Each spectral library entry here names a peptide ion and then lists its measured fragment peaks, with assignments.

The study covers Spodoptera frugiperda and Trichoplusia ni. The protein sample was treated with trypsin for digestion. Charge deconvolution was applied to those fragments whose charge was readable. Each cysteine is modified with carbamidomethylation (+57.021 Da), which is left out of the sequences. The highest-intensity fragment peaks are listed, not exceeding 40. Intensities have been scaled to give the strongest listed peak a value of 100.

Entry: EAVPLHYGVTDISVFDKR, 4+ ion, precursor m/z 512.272
120.081 33 imm F
136.075 9 imm Y
155.082 7
178.209 19
183.150 8
191.118 9
201.088 17 b2
244.167 8
303.215 49 y2
328.116 8
348.204 16 PLH internal
376.211 20 y6++
432.751 19 y7++
443.263 8
490.264 9 y8++
540.789 11 y9++
541.299 9
565.309 65 y4
568.292 9 PLHYG internal
582.980 19 y15+++
583.321 33
583.647 22
587.303 21
613.371 29
618.833 9 y11++
635.313 7
639.362 12
659.845 23
664.376 30 y5
667.356 9 PLHYGV internal
700.368 8 y12++
751.408 100 y6
768.900 21 y13++
792.360 7
810.379 29
883.423 37
883.432 63
980.510 8
1746.915 66 y15
1989.609 8
Probability correct: 99%